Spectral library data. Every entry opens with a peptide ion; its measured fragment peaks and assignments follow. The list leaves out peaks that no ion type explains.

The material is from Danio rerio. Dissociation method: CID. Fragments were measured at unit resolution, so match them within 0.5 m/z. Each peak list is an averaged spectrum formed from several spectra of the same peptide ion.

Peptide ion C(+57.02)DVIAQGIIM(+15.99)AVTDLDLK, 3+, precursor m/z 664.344
923.0		999 "b17 2+"
866.4		595 "b16 2+"
809.2		189 "y15 2+ or b15 2+"
752.4		337 "b14 2+ or y14 2+"
705.2		199 "y6 isotope"
704.2		559 "y6"
695.2		450 "b13 2+"
687.4		297 "b6"
658.4		502 "prec-H2O 3+"
653.0		268 "y12 2+"
644.4		476 "b12 2+"
603.6		218 "y5"
595.0		363 "b11 2+"
567.6		309 "y10 2+"
559.4		167 "b5 or b10 2+"
488.2		194 "b4 or y4"
375.2		179 "y3 or b3"
Assignment confidence: very strong, 99%

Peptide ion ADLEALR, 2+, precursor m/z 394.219
716.4		28 "y6"
613.2		66 "b6"
602.4		161 "y5 isotope"
601.4		403 "y5"
595.2		34 "b6-H2O"
489.2		122 "y4 isotope"
488.2		484 "y4"
482.2		63 "b5-H2O"
429.2		140 "b4"
411.2		305 "b4-H2O"
385.2		401 "prec-H2O 2+"
359.2		999 "y3"
301.0		349 "y5 2+"
300.0		226 "b3"
288.0		120 "y2"
186.8		120 "b2"
Assignment confidence: very strong, 99%

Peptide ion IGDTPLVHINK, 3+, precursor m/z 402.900
547.2		999 "y10 2+"
538.2		138 "y10-H2O 2+"
518.6		183 "y9 2+"
509.8		149 "y9-H2O 2+"
461.2		722 "y8 2+"
410.6		145 "y7 2+"
396.8		308 "prec-H2O 3+"
387.2		40 "b4"
374.2		38 "y3"
286.0		49 "b3"
Assignment confidence: very strong, 99%